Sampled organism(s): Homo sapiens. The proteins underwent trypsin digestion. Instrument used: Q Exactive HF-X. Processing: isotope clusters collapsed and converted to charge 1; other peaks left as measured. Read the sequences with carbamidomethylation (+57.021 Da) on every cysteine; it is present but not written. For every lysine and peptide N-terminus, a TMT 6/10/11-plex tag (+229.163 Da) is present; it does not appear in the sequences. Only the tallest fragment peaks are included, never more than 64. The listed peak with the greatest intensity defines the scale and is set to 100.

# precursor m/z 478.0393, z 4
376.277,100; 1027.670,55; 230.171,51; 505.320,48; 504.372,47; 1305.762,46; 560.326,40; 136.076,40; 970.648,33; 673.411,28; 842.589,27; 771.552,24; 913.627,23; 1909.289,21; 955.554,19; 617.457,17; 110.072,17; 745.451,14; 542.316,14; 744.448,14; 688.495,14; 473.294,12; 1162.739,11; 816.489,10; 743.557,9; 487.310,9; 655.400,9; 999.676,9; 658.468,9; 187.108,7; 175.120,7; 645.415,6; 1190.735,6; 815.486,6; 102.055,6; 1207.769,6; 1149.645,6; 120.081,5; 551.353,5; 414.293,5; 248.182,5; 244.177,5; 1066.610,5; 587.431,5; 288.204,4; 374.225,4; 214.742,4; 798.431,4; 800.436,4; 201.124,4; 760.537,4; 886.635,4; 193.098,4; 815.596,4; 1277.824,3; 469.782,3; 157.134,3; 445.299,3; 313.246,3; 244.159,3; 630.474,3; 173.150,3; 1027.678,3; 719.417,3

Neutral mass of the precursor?
1908.128 Da, the result of (m/z minus 1.00728) times 4.

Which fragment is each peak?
[(102.055, "E immonium"), (136.076, "Y immonium"), (230.171, "whole tag"), (244.159, "y2-18(2+)"), (376.277, "y1"), (487.310, "y2-18"), (505.320, "y2"), (587.431, "b1"), (630.474, "a2"), (658.468, "b2"), (719.417, "y4"), (743.557, "a3"), (771.552, "b3"), (842.589, "b4"), (913.627, "b5"), (970.648, "b6"), (999.676, "a7"), (1027.670, "b7"), (1162.739, "a8"), (1190.735, "b8"), (1305.762, "b9")]

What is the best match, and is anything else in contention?
KALAAGGYDVEK
Confidence: very high, 99%

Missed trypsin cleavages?
Number missed: 1, directly after K1.

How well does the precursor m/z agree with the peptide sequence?
Theoretical m/z 478.0395; mass error -0.4 ppm.

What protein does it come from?
Histone H1.5 (H1-5, P16401), residues 67 to 78.